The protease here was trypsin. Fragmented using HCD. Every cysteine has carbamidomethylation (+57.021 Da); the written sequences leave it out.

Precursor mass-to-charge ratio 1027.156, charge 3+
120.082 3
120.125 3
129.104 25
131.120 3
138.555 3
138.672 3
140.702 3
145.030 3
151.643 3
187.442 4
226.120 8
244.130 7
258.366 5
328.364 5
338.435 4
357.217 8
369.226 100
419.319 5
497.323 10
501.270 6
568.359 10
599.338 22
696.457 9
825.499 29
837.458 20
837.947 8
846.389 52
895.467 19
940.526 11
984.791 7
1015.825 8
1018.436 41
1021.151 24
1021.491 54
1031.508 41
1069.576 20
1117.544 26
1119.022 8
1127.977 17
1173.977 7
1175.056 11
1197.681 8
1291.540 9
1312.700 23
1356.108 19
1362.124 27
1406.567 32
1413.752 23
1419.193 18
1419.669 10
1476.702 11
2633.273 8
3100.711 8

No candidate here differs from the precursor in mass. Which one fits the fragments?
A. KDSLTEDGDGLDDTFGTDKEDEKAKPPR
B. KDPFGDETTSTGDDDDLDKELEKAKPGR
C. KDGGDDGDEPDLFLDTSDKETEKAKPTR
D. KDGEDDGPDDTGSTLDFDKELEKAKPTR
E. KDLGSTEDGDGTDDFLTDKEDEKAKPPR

Answer: E
Matched ions (b and y): 18 for A, 1 for B, 1 for C, 1 for D and 25 for E.

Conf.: firm, 99%
Assignments: 120.08 is F immonium, 226.12 is b2-18, 244.13 is b2, 357.22 is b3, 369.23 is y3, 497.32 is y4, 501.27 is b5, 568.36 is y5, 599.34 is y10^2, 696.46 is y6, 825.50 is y7, 837.46 is y14^2, 846.39 is b8, 940.53 is y8, 1018.44 is b10, 1021.15 is prec-18^3, 1021.49 is prec-17^3, 1031.51 is y18^2, 1069.58 is y9, 1117.54 is y20^2, 1127.98 is b21^2, 1175.06 is y21^2, 1197.68 is y10, 1291.54 is b13, 1312.70 is y11, 1356.11 is b25^2, 1362.12 is y25^2, 1406.57 is b14, 1413.75 is y12